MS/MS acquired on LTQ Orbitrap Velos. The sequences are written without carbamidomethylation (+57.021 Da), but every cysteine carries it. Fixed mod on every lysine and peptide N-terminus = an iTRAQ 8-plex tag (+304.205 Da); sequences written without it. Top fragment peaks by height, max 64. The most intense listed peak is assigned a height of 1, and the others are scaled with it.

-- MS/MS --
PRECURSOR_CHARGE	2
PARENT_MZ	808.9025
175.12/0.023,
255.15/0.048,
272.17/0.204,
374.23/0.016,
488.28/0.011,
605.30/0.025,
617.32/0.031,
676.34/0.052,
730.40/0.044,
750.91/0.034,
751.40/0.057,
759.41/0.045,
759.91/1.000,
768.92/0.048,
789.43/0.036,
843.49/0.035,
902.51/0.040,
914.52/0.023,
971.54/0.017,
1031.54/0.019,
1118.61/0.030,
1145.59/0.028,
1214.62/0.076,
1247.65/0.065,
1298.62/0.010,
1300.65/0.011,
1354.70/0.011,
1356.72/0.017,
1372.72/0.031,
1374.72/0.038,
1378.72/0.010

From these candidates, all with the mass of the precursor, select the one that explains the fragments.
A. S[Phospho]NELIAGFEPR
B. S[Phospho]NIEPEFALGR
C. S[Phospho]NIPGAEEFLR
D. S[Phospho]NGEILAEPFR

Option: A; peptide: S[Phospho]NELIAGFEPR. b and y ions that find a matching peak: 8 for A, 4 for B, 3 for C and 3 for D.

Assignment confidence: 0.99
Ions assigned: 759.91 prec-H3PO4(2+), 272.17 y2, 1247.65 b9-H3PO4, 676.34 y6, 255.15 y2-NH3, 730.40 b4-H3PO4, 902.51 y8, 789.43 y7, 843.49 b5-H3PO4, 617.32 b3-H3PO4, 1118.61 b8-H3PO4, 1145.59 y10, 605.30 y5, 175.12 y1, 914.52 b6-H3PO4, 1031.54 y9, 971.54 b7-H3PO4, 488.28 b2-H3PO4